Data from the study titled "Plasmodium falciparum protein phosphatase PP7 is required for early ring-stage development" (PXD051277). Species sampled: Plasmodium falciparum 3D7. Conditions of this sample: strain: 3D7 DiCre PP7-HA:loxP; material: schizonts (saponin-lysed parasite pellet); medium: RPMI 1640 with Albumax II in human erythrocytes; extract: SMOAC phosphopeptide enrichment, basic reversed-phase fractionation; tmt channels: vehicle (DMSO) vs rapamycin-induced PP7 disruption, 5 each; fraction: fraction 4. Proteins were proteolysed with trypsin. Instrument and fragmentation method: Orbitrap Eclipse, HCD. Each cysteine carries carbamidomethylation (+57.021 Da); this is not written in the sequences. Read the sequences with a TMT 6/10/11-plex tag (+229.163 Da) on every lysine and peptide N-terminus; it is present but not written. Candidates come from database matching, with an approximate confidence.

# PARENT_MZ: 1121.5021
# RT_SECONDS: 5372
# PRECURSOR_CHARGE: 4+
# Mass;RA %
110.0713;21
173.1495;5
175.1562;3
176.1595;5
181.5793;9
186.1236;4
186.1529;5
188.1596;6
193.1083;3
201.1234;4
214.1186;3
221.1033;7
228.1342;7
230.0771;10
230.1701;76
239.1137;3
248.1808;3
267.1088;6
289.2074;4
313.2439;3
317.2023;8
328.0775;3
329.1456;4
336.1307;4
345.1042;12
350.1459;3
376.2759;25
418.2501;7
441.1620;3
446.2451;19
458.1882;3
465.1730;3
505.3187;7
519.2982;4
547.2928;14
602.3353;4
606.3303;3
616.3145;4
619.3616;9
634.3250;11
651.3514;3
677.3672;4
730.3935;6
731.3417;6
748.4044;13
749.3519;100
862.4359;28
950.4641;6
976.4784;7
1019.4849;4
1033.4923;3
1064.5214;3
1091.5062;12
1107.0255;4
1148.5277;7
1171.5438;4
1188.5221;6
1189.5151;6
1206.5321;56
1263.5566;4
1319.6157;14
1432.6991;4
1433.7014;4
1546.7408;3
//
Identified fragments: 376.2759 -> y1 +K, 505.3187 -> y2 +E, 619.3616 -> y3 +N, 748.4044 -> y4 +E, 950.4641 -> y6 +SD, 317.2023 -> b1 +S, 446.2451 -> b2 +E, 547.2928 -> b3 +T, 634.3250 -> b4 +S, 749.3519 -> b5 +D, 862.4359 -> b6 +I, 976.4784 -> b7 +N, 1091.5062 -> b8 +D, 1206.5321 -> b9 +D, 1319.6157 -> b10 +L, 1432.6991 -> b11 +I, 1546.7408 -> b12 +N, 602.3353 -> y3-NH3, 730.3935 -> y4-H2O, 1019.4849 -> y7-H3PO4, 1148.5277 -> y8-H3PO4, 1263.5566 -> y9-H3PO4, 616.3145 -> b4-H2O, 731.3417 -> b5-H2O, 1188.5221 -> b9-H2O, 1189.5151 -> b9-NH3, 289.2074 -> a1, 418.2501 -> a2, 519.2982 -> a3, 606.3303 -> a4, 186.1236 -> int(NV-CO), 214.1186 -> int(NV), 228.1342 -> int(IN), 230.0771 -> int(ND), 239.1137 -> int(HE-CO), 267.1088 -> int(HE), 329.1456 -> int(NVD), 345.1042 -> int(NDD), 458.1882 -> int(DIND), 110.0713 -> imm. H, 230.1701 -> intact tag, 1433.7014 -> b11 iso1
Putative peptide: SETSDINDDLINVDM[+15.9949]HEFSNNEKDES[+79.9663]SDENEK 0.90
Molecular formula: C172[13C]12H288N44[15N]3O78PS
Calculated mass: 4481.9786 Da
Mass error: +0.1 ppm
Intensity explained: 86%
Bond coverage: 17 of 31
Source protein: GPCR-like receptor SR25 (PF3D7_0713400, Q8IBW3)
Species: Plasmodium falciparum
Measured neutral mass: 4481.979 Da
Residues the ladder does not order: V13-S26, S27-D28